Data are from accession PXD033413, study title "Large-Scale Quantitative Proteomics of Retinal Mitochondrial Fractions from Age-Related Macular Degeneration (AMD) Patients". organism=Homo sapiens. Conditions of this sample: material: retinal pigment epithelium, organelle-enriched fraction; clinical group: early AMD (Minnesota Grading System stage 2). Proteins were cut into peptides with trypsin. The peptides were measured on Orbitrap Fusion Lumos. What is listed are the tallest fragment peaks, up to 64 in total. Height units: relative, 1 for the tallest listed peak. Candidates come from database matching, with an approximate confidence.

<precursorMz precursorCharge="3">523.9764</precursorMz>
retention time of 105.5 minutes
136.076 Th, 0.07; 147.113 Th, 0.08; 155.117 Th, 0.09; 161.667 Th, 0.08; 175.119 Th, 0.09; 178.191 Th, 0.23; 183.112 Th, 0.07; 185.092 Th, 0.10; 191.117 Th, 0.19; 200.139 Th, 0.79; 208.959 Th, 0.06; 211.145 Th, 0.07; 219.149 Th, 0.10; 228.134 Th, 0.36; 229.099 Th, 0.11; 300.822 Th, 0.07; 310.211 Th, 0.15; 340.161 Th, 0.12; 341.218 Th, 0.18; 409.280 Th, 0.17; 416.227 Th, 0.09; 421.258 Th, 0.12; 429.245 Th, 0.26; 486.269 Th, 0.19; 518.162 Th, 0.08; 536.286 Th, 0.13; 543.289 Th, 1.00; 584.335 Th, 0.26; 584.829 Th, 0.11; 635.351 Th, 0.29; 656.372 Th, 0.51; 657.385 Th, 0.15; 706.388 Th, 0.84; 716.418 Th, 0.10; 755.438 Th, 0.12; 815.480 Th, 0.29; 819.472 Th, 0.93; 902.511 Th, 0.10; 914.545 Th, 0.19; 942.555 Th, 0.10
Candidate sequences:
  MKPLVVFVLGGPGAGK | 0.90
Modifications: none; Calculated mass: 1568.9113 Da; Mass error: -2.5 ppm; From protein: UMP-CMP kinase (CMPK1, P30085); Location: 1-16; Species: Homo sapiens; Order not fixed by the main ion series: M1-V6, P12-G15
Assigned peaks: 147.113 [y1] | 228.134 [int(LGG)] | 310.211 [int(PLV)] | 409.280 [int(PLVV)] | 429.245 [y5] | 486.269 [y6] | 543.289 [y7] | 656.372 [y8] | 755.438 [y9] | 815.480 [b7] | 902.511 [y10] | 914.545 [b8]